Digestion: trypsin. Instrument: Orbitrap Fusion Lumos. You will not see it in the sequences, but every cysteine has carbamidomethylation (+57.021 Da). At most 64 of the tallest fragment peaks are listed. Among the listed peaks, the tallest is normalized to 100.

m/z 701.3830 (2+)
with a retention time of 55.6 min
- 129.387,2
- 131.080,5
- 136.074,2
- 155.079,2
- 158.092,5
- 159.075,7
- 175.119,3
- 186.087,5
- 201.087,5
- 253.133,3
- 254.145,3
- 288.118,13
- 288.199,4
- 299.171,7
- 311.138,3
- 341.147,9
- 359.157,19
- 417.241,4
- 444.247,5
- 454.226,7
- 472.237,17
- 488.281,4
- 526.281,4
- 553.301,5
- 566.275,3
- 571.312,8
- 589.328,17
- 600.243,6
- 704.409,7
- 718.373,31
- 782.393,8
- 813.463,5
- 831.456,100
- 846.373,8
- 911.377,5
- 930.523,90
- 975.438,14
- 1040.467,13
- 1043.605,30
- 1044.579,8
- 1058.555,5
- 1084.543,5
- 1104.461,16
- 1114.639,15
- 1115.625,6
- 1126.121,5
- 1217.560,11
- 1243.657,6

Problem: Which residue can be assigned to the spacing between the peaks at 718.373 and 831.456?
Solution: Gap 113.083: leucine or isoleucine (L/I), residue mass 113.084.

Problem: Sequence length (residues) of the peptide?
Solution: It has 13 residues.

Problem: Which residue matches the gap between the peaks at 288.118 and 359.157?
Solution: The spacing of 71.039 matches alanine (A), whose residue mass is 71.037.

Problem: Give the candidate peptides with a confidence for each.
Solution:
* SAEALVLETAEIR	99%

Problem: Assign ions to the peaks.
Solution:
- y(1)+, 175.119
- y(2)+, 288.199
- y(3)+, 417.241
- y(4)+, 488.281
- y(5)+, 589.328
- y(6)+, 718.373
- y(7)+, 831.456
- y(8)+, 930.523
- y(9)+, 1043.605
- y(10)+, 1114.639
- b(2)+, 159.075
- b(3)+, 288.118
- b(4)+, 359.157
- b(5)+, 472.237
- b(6)+, 571.312
- y(1)-NH3+, 158.092
- b(4)-H2O+, 341.147
- b(5)-H2O+, 454.226
- b(6)-H2O+, 553.301
- a(2)+, 131.080
- a(5)+, 444.247
- int(AE), 201.087

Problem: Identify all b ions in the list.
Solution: b2, b3, b4, b5 and b6.

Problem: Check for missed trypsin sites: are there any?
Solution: Count: 0.

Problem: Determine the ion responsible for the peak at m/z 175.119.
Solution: The annotation at m/z 175.119 is y(1)+, which stands for the last residue (R), charge 1+.